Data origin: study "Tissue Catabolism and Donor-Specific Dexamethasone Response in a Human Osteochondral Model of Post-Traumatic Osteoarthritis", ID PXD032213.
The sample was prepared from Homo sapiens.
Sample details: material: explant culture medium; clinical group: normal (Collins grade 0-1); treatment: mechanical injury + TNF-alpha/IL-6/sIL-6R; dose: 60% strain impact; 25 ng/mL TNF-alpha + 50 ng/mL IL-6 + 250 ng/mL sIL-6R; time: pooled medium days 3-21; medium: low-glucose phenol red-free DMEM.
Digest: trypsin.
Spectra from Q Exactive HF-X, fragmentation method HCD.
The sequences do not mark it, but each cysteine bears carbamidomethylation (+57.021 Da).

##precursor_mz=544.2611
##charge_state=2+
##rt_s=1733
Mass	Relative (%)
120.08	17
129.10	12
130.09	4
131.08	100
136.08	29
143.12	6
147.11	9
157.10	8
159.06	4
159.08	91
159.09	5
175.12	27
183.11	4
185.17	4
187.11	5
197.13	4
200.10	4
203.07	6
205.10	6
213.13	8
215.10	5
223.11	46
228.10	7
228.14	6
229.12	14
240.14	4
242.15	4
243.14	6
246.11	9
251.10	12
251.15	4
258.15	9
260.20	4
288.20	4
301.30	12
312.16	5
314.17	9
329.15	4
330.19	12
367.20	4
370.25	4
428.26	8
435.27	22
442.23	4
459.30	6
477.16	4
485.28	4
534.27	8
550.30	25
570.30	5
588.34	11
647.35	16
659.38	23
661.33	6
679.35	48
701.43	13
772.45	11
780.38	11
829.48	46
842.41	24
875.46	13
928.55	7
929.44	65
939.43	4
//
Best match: SASYEDFIR (99%)
Error: +8.7 ppm; Intensity explained: 58%; Cleavages seen: 7 of 8; Precursor neutral mass: 1086.508 Da; Order not fixed by the main ion series: S1-A2
Fragment annotation: 175.12 is y1+ | 288.20 is y2+ | 435.27 is y3+ | 550.30 is y4+ | 679.35 is y5+ | 842.41 is y6+ | 929.44 is y7+ | 159.08 is b2+ | 246.11 is b3+ | 661.33 is y5-H2O+ | 228.10 is b3-H2O+ | 131.08 is a2+ | 223.11 is internal-SY-CO | 251.10 is internal-SY | 120.08 is immonium F | 136.08 is immonium Y